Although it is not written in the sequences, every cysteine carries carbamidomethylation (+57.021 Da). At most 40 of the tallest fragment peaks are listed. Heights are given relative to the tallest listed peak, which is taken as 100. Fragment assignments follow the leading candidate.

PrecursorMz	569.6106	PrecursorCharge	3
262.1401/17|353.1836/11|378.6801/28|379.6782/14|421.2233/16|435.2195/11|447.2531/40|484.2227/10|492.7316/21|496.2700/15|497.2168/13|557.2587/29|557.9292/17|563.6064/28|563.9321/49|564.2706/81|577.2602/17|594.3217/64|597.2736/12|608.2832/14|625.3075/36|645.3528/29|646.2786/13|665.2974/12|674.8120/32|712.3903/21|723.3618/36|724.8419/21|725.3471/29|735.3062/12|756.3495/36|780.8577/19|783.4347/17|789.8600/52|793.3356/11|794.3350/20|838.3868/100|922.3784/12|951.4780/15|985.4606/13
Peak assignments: 262.1401 [y2], 447.2531 [y4], 594.3217 [y5], 723.3618 [y6], 838.3868 [y7], 951.4780 [y8], 674.8120 [y11(2+)], 789.8600 [y13(2+)], 496.2700 [b4], 625.3075 [b5], 756.3495 [b6], 378.6801 [b6(2+)], 435.2195 [b7(2+)], 492.7316 [b8(2+)], 557.2587 [b9(2+)], 780.8577 [b13(2+)], 353.1836 [y6-H2O(2+)], 597.2736 [y10-H2O(2+)], 608.2832 [b5-NH3], 484.2227 [b8-NH3(2+)], 563.6064 [parent-H2O(3+)], 563.9321 [parent-NH3(3+)], 497.2168 [internal MVHE], 564.2706 [parent-NH3(3+) iso1]
Putative IDs:
  KMVHEMIDEFGKDK, probability 0.99
Monoisotopic mass: 1705.8168 Da | Matched intensity: 74% | Backbone bonds with an ion: 11 of 13 | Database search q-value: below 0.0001 | Neutral mass: 1705.810 Da | Stretches of unproven order: M2-V3, G11-K12

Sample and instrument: Sample from Flavobacterium sp. F52. Conditions of this sample: strain: DSM2064 (UW101); material: whole cells; medium: minimal A medium with glucose. The digest was prepared with trypsin. Acquired on Orbitrap Fusion.